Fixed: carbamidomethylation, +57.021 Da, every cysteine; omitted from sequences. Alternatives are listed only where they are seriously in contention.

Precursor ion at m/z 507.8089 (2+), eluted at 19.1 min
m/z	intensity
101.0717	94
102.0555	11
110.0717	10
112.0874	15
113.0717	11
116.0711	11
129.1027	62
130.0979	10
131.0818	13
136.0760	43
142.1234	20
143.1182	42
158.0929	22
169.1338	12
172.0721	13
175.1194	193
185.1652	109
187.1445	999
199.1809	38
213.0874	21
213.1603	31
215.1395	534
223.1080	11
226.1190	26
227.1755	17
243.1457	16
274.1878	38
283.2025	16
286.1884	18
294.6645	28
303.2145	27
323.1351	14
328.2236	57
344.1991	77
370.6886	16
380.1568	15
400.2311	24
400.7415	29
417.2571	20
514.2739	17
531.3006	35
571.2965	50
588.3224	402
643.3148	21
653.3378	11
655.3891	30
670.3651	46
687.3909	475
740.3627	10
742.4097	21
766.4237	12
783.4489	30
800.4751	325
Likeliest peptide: TIIDQRIR
Posterior probability: 75%
Annotated peaks:
| m/z | ion |
|---|---|
| 175.1194 | y1 |
| 687.3909 | y5 |
| 344.1991 | y5^2 |
| 800.4751 | y6 |
| 400.7415 | y6^2 |
| 215.1395 | b2 |
| 328.2236 | b3 |
| 158.0929 | y1-17 |
| 670.3651 | y5-17 |
| 783.4489 | y6-17 |
| 187.1445 | a2 |
| 199.1809 | internal II-28 |
| 227.1755 | internal II |
| 101.0717 | immonium Q |
| 112.0874 | immonium R-17 |

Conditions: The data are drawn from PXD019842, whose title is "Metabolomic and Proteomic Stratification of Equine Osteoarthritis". The sample is from Equus caballus. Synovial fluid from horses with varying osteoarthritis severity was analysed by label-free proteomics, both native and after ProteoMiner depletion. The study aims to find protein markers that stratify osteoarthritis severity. Sample details: material: synovial fluid; extract: native (no depletion). Protease for the digest: trypsin. Instrument of acquisition: Q Exactive.